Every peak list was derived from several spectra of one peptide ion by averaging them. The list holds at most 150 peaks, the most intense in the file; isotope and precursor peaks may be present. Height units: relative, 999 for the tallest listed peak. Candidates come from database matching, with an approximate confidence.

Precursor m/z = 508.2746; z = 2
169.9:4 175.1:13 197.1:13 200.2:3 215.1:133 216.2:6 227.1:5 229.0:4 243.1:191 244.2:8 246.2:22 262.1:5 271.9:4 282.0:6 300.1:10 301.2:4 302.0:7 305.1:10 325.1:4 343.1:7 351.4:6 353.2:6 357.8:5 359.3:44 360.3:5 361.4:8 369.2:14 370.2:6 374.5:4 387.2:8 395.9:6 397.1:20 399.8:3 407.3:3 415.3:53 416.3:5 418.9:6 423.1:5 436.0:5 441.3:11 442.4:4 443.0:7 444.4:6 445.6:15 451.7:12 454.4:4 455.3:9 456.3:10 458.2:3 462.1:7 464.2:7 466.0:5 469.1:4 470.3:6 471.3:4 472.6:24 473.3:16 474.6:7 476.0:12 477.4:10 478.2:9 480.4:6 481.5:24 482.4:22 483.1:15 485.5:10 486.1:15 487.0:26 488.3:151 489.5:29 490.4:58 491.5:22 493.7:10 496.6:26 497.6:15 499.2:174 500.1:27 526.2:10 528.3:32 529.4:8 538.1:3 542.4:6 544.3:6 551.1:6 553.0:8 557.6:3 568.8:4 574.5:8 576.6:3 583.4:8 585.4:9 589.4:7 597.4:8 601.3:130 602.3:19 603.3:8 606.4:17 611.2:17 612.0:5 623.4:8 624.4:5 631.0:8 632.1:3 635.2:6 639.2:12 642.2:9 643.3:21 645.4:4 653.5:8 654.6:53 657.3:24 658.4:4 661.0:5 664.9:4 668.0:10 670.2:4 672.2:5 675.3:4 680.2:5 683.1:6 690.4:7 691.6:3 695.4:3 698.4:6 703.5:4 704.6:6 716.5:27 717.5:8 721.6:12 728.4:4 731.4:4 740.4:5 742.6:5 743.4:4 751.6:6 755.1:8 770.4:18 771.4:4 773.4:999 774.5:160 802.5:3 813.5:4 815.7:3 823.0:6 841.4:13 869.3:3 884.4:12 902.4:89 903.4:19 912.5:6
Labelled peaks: y2 +AR 246.2, y3 +L 359.3, y4 +E 488.3, y5 +I 601.3, y6 +D 716.5, y7 +G 773.4, y8 +E 902.4, b2 +IE 243.1, b4 +GD 415.3, b5 +I 528.3, b6 +E 657.3, a2 215.1, precursor-H2O(2+) 499.2, y3+i 360.3, b4+i 416.3, b5+i 529.4, y5+i 602.3, b6+i 658.4, y6+i 717.5, y7+i 774.5, y8+i 903.4
Proposed peptides: {"IEGDIELAR": "99%"}
Mods: none
Chemical formula: C43H74N12O16
Calculated monoisotopic mass: 1014.5346 Da
Explained intensity: 66%
Source protein: Pre-mRNA-processing factor 39 (prp39, O74970)
Protein positions: 441-449

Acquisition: Derived from Schizosaccharomyces pombe. For these spectra the fragmentation method was CID. Fragments were measured at unit resolution, so match them within 0.5 m/z.